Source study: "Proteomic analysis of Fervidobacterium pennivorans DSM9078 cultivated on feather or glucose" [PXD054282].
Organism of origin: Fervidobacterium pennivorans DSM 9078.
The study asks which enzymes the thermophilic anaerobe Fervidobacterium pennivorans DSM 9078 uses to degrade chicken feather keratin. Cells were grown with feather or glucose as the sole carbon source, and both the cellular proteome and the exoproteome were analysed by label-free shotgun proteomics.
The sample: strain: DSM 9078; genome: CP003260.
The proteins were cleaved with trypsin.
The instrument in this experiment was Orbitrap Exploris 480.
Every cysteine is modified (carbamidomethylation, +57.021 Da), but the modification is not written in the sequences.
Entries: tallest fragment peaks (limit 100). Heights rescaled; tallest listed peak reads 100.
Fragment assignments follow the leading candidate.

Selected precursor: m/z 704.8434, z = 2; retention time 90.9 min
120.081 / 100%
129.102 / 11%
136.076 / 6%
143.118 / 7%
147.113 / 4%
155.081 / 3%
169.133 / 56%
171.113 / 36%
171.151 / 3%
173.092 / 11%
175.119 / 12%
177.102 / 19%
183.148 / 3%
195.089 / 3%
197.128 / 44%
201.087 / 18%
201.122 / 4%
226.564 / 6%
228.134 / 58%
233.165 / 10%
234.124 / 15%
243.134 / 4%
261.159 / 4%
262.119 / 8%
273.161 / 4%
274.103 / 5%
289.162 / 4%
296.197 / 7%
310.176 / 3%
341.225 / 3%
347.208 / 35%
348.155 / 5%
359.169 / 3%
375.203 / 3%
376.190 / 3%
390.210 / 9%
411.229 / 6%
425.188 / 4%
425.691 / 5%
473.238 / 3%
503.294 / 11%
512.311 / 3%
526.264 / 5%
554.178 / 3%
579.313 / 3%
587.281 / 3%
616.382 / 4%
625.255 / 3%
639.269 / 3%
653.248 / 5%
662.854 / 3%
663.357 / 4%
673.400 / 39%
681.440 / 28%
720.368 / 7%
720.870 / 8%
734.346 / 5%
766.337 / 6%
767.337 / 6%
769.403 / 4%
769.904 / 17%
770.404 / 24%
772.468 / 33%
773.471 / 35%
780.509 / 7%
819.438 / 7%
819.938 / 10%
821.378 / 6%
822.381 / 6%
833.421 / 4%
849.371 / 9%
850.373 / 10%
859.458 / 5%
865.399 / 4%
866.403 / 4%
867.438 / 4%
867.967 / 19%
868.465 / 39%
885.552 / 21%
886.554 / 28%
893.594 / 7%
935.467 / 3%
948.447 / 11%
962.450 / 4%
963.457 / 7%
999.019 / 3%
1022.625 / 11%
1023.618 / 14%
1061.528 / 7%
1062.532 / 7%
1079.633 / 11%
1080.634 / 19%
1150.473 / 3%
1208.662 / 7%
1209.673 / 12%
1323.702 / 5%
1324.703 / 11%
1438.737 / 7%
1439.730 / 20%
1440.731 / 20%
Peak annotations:
- 147.11: y1 +K
- 310.18: y2 +Y
- 473.24: y3 +Y
- 587.28: y4 +N
- 734.35: y5 +F
- 833.42: y6 +V
- 948.45: y7 +D
- 1061.53: y8 +I
- 201.09: b2 +AE
- 348.16: b3 +F
- 129.10: y1-H2O
- 359.17: y5-NH3²⁺
- 173.09: a2
- 120.08: imm(F)
- 136.08: imm(Y)
- 1062.53: y8 13C
Best hit: AEFIDVFNYYK
Posterior probability: 99%
Modifications: none; Formula: C69H93N13O19; Calculated monoisotopic mass: 1407.6711 Da; Matched intensity: 17%; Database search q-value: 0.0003; Protein: pullulanase (Ferpe_1793, H9UEA3); Species: Fervidobacterium pennivorans
Likely also present: IGGFPVVDDEGHLVGLLTNR [z=3] - b2 171.11, y1 175.12, b3 228.13, y2 289.16, b4 375.20, y3 390.21, y4 503.29, y6 673.40, y7 772.47, y8 885.55, y10 1079.63, y12 1323.70